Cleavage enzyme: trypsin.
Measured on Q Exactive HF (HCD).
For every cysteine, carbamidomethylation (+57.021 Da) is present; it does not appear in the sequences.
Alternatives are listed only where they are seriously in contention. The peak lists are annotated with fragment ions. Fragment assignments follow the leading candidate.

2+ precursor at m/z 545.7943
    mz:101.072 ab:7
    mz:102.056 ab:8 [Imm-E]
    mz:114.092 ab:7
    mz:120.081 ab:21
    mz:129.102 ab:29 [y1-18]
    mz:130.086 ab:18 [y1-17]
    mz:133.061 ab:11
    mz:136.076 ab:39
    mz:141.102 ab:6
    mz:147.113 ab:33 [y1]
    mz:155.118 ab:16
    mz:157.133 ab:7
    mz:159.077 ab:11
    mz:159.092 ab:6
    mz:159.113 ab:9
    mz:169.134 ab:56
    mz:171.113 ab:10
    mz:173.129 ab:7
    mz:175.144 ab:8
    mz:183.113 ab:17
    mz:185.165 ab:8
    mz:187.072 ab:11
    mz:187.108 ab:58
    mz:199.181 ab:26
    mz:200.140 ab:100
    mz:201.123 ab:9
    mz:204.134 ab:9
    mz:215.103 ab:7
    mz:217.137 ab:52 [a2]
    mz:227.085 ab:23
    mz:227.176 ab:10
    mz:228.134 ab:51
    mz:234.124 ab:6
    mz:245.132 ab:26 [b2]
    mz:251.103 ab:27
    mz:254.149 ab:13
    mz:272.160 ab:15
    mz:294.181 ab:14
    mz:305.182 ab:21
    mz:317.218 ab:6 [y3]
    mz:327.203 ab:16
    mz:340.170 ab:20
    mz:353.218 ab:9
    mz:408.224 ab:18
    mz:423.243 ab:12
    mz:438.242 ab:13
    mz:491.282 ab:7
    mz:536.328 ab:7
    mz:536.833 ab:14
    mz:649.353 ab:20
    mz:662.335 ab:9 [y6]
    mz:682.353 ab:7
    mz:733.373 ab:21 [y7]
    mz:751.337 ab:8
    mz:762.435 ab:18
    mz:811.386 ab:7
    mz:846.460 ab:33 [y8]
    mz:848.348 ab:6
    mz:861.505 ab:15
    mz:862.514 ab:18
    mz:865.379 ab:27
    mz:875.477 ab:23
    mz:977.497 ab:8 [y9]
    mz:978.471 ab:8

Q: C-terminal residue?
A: K, that is, lysine.

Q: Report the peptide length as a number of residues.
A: A total of 10 residues.

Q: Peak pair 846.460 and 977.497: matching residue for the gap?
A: The gap equals 131.037 and corresponds to methionine (M), which has a residue mass of 131.040.

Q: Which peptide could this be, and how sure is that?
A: LMLASEEAVK
Assignment confidence: 99%

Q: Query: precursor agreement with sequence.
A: That is an error of 0.0 ppm, since the calculated m/z is 545.7943.

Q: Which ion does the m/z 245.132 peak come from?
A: At m/z 245.132 the ion is b2, which denotes the first 2 residues (LM), charge 1+.